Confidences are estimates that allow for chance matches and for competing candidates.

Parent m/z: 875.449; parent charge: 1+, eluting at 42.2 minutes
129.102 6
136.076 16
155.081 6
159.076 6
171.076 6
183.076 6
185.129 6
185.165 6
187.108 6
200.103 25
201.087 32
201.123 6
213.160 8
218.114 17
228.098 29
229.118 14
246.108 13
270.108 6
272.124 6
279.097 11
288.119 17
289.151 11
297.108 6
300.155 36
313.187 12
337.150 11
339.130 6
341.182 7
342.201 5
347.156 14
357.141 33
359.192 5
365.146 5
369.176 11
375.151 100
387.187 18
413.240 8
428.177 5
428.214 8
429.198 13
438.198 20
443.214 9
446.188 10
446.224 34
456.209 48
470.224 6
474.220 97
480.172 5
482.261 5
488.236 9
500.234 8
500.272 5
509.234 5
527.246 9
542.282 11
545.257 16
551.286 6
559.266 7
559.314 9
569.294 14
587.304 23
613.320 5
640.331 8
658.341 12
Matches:
1. SSAEVIAQA, probability 99%
Chemical formula: C36H62N10O15 | Calculated monoisotopic mass: 874.4396 Da | Protein's organism: Homo sapiens | Measured neutral mass: 874.442 Da
Marked peaks: 159.076 [internal-SA], 183.076 [internal-AE-H2O], 185.129 [internal-IA], 185.165 [internal-VI-CO], 200.103 [y2-H2O], 201.087 [internal-AE], 201.123 [internal-EV-CO], 213.160 [internal-VI], 218.114 [y2], 229.118 [internal-EV], 246.108 [b3], 270.108 [internal-SAE-H2O], 288.119 [internal-SAE], 289.151 [y3], 300.155 [internal-AEV], 313.187 [internal-IAQ], 342.201 [internal-EVI], 347.156 [a4], 357.141 [b4-H2O], 375.151 [b4], 387.187 [internal-SAEV], 413.240 [internal-AEVI], 446.224 [a5], 456.209 [b5-H2O], 474.220 [b5], 569.294 [b6-H2O], 587.304 [b6], 613.320 [y6-NH3], 640.331 [b7-H2O], 658.341 [b7]

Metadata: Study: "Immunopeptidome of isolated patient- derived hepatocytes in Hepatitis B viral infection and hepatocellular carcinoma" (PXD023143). The analysed material came from Homo sapiens. Conditions of this sample: extract: HLA-I bound peptides (immunoprecipitation). There was no protease digestion in this experiment. Which instrument and fragmentation? Orbitrap Fusion Lumos and HCD.